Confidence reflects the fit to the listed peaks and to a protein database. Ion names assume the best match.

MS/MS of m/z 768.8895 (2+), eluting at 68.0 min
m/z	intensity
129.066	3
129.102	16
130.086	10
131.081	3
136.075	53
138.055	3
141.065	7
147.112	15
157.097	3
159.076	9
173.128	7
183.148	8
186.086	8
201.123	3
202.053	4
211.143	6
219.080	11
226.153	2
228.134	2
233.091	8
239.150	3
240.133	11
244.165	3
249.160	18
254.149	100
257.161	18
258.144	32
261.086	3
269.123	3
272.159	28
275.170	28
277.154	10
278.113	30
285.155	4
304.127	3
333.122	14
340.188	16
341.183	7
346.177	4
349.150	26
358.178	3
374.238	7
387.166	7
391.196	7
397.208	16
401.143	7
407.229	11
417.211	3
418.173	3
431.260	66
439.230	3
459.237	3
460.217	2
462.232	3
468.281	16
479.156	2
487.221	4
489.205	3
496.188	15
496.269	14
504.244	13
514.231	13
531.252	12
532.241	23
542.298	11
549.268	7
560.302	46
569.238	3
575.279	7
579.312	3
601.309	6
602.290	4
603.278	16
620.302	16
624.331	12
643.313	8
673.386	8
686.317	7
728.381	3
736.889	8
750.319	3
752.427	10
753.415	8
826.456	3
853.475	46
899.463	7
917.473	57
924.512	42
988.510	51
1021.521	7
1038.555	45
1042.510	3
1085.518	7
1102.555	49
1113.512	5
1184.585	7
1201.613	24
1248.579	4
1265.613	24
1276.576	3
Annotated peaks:
ion	m/z
y1 +K	147.112
y2 +Q	275.170
y3 +V	374.238
y4 +G	431.260
y5 +E	560.302
y6 +I	673.386
y8 +M[Oxidation]P	917.473
y8²⁺	459.237
y9 +A	988.510
y10 +N	1102.555
y11 +Y	1265.613
b2 +AS	159.076
b3 +I	272.159
b5 +YN	549.268
b6 +A	620.302
y1-H2O	129.102
y1-NH3	130.086
y2-H2O	257.161
y2-NH3	258.144
y7-H2O	752.427
y7-NH3	753.415
y8-CH4SO	853.475
y8-H2O	899.463
y9-CH4SO	924.512
y10-CH4SO	1038.555
y10-NH3	1085.518
y11-CH4SO	1201.613
y11-NH3	1248.579
b2-H2O	141.065
b3-H2O	254.149
b4-H2O	417.211
b5-H2O	531.252
b5-NH3	532.241
b6-H2O	602.290
b6-NH3	603.278
b10-CH4SO	1042.510
a2	131.081
a3	244.165
precursor-CH4SO²⁺	736.889
int. GV	157.097
int. SI-CO	173.128
int. PI-CO	183.148
int. NA	186.086
int. SI	201.123
int. PI	211.143
int. AM[Oxidation]	219.080
int. VQ	228.134
int. IY-CO	249.160
int. IY	277.154
int. YN	278.113
int. GVQ	285.155
int. NAM[Oxidation]	333.122
int. PIE	340.188
int. YNA	349.150
int. M[Oxidation]PI	358.178
int. IYN	391.196
int. PIEG	397.208
int. IYNA	462.232
int. M[Oxidation]PIE	487.221
int. YNAM[Oxidation]	496.188
int. PIEGVQ	624.331
immonium Y	136.075
Assignment: ASIYNAM[Oxidation]PIEGVQK
Reliability: almost certain
Mods: oxidation on M7; Precursor mass error: -0.6 ppm; Source protein: Phosphoserine aminotransferase (CHLRE_07g331550v5, A8IH03); Precursor neutral mass: 1535.764 Da; Residues the ladder does not order: A1-S2, M7-P8

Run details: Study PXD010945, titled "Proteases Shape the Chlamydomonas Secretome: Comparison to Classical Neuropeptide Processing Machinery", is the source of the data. Sample organism: Chlamydomonas reinhardtii. Sample conditions: material: soluble secretome of mating gametes; extract: SDS-PAGE gel slice, tryptic digest. Proteolysis: trypsin. Spectrometer: Orbitrap Fusion.